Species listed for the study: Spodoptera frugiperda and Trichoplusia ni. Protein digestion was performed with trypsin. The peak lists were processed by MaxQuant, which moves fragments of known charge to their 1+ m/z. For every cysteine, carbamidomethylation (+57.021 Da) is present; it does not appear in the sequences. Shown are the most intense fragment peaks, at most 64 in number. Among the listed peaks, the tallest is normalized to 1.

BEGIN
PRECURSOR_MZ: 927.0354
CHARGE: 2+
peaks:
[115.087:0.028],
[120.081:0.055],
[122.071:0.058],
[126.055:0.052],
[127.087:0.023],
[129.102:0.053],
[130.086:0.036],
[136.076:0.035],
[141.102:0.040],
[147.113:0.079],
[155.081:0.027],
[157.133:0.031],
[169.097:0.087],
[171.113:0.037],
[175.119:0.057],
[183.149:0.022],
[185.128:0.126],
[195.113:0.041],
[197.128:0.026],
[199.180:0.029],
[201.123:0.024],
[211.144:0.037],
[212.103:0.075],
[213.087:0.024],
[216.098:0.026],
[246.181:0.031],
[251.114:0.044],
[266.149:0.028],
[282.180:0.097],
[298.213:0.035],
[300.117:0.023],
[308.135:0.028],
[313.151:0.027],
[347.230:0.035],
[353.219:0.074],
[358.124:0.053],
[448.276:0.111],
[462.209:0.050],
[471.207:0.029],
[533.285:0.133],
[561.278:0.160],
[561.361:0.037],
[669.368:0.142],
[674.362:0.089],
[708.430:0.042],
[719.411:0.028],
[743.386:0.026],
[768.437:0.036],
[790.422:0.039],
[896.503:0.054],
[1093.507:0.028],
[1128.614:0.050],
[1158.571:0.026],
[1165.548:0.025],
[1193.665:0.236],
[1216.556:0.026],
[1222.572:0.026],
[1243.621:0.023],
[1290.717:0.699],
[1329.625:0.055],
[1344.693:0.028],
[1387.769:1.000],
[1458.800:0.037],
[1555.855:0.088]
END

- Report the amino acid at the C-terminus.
  R, arginine.

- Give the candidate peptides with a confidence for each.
  - LALPAPPPTVQVPNPSVR (confidence 0.99)

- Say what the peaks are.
  y1	175.119
y6	669.368
y7	768.437
y8	896.503
y11	1193.665
y12	1290.717
y13	1387.769
y14	1458.800
y15	1555.855
b2	185.128
b3	298.213
a2	157.133
int. PA-CO	141.102
int. PA	169.097
int. LP-CO	183.149
int. PP	195.113
int. VP	197.128
int. TV	201.123
int. LP	211.144
int. PN	212.103
int. PAP	266.149
int. ALP	282.180
int. ALPA	353.219

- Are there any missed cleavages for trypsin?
  Missed cleavages: none.

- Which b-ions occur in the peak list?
  b2 and b3.

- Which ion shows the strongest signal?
  m/z: 1387.769 | Ion: y13 | Description: the last 13 residues (PPPTVQVPNPSVR), charge 1+